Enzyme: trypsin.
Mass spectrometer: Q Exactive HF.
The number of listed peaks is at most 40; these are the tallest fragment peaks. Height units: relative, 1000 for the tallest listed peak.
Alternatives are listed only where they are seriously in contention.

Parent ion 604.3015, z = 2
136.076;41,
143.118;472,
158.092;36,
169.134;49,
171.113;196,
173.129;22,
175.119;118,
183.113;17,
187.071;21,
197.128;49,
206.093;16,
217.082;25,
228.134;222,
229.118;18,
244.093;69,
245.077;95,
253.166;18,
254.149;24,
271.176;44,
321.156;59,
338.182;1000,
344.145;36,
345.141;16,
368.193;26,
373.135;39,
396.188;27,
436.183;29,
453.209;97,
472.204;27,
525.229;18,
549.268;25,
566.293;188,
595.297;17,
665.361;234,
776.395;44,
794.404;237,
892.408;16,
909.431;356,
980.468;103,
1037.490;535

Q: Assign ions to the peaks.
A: [(175.119, "y1"), (338.182, "y2"), (453.209, "y3"), (566.293, "y4"), (665.361, "y5"), (794.404, "y6"), (909.431, "y7"), (980.468, "y8"), (1037.490, "y9"), (171.113, "b2"), (228.134, "b3"), (158.092, "y1-NH3"), (321.156, "y2-NH3"), (436.183, "y3-NH3"), (549.268, "y4-NH3"), (776.395, "y6-H2O"), (892.408, "y7-NH3"), (396.188, "b5-H2O"), (525.229, "b6-H2O"), (143.118, "a2"), (595.297, "prec-H2O++"), (187.071, "int AD"), (217.082, "int DE-CO"), (229.118, "int EV"), (244.093, "int GAD"), (245.077, "int DE"), (344.145, "int DEV"), (373.135, "int GADE"), (136.076, "imm Y")]

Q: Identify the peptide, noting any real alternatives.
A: GLGADEVLDYR, firm

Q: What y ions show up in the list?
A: y1, y2, y3, y4, y5, y6, y7, y8 and y9.

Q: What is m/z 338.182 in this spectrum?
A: m/z 338.182: y2, the last 2 residues (YR), charge 1+.